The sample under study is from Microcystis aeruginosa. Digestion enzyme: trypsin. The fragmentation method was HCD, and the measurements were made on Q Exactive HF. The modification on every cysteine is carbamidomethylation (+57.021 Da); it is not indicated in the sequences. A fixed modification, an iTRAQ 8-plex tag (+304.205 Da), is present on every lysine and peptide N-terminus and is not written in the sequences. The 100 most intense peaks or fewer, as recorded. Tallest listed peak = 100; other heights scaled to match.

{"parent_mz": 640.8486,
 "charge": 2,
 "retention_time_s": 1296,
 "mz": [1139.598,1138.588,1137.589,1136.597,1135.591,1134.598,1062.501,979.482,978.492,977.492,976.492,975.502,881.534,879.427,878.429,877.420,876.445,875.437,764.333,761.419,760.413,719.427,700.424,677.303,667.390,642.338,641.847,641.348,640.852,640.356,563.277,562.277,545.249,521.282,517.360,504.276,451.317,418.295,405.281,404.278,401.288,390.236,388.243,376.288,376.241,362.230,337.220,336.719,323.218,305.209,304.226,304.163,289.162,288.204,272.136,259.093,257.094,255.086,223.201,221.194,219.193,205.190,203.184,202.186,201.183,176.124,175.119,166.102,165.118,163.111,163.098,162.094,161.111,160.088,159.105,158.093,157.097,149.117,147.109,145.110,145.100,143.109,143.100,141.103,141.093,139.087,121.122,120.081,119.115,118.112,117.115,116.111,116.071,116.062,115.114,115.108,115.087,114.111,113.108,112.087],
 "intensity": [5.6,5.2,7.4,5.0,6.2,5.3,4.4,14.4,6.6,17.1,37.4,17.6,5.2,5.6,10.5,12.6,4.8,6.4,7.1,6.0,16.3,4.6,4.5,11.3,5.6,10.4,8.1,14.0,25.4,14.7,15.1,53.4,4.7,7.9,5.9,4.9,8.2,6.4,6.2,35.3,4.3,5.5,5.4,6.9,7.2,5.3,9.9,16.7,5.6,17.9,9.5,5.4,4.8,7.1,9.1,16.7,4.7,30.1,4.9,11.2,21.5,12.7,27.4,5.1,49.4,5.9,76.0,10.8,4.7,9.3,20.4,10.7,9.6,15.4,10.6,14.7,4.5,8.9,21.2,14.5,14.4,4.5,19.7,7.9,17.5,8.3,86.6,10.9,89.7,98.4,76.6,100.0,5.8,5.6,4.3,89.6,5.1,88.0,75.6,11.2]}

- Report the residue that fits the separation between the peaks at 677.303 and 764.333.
  That is a gap of 87.030, so it matches serine (S) (residue mass 87.032).

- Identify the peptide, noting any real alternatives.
  VLSDCLNR, 99%

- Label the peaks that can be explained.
  imm R-NH3 at 112.087, tag reporter at 113.108, tag reporter at 114.111, tag reporter at 115.108, tag reporter at 115.114, tag reporter at 116.111, tag reporter at 117.115, tag reporter at 118.112, tag reporter at 119.115, tag reporter at 121.122, y1-NH3+ at 158.093, y1+ at 175.119, y1+ 13C at 176.124, y2-NH3+ at 272.136, y2+ at 289.162, a1+ at 376.288, b1+ at 404.278, b1+ 13C at 405.281, b2+ at 517.360, y4-NH3+ at 545.249, y4+ at 562.277, y4+ 13C at 563.277, precursor++ at 640.852, precursor++ 13C at 641.348, precursor++ 13C2 at 641.847, y5+ at 677.303, b4+ at 719.427, y6+ at 764.333, y7+ at 877.420, y7+ 13C at 878.429, y7+ 13C2 at 879.427

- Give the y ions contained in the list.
  y1, y2, y4, y5, y6 and y7.